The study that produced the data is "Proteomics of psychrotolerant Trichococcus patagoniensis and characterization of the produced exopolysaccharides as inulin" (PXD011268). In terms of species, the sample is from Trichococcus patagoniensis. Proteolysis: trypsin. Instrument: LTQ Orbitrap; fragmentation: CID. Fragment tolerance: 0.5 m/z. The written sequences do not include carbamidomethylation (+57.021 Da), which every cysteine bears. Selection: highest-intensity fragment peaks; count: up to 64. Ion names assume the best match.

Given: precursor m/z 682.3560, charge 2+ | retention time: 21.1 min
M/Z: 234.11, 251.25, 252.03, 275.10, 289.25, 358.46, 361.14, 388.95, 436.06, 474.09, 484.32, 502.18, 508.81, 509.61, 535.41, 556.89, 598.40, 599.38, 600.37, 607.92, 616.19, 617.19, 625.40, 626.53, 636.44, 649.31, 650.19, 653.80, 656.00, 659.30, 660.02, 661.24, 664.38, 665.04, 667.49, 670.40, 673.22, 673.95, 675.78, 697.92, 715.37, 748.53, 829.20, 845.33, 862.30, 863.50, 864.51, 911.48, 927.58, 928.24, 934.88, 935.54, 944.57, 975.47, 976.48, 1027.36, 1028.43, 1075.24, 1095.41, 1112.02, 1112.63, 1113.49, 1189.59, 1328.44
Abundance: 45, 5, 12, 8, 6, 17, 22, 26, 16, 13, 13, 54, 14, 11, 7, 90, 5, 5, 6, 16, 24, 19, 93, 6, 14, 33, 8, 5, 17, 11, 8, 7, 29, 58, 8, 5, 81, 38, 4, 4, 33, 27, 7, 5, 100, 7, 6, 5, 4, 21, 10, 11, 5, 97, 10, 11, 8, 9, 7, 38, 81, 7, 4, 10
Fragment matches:
y2+ +NR	289.25
y3+ +F	436.06
y4+ +V	535.41
y5+ +N	649.31
y6+ +V	748.53
y7+ +N	862.30
y8+ +L	975.47
y9+ +H	1112.63
y9++	556.89
y10++ +H	625.40
y11++ +G	653.80
b3+ +GGH	252.03
b4+ +H	388.95
b5+ +L	502.18
b6+ +N	616.19
b7+ +V	715.37
b7++	358.46
b8+ +N	829.20
b9+ +V	928.24
b10+ +F	1075.24
b11+ +N	1189.59
y7-NH3+	845.33
y9-NH3+	1095.41
b3-H2O+	234.11
b5-H2O+	484.32
b6-H2O+	598.40
b9-NH3+	911.48
a4+	361.14
a5+	474.09
parent-H2O++	673.22
y5+ isotope	650.19
y7+ isotope	863.50
y8+ isotope	976.48
y9+ isotope	1113.49
Candidates, best first:
* GGHHLNVNVFNR	firm, 99%
Chemical formula: C59H90N22O16 | Calculated monoisotopic mass: 1362.6905 Da | Matched intensity: 71% | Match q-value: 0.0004 | Protein: Formate acetyltransferase (C8U37_10827, A0A2T5IKY9) | Stretches of unproven order: none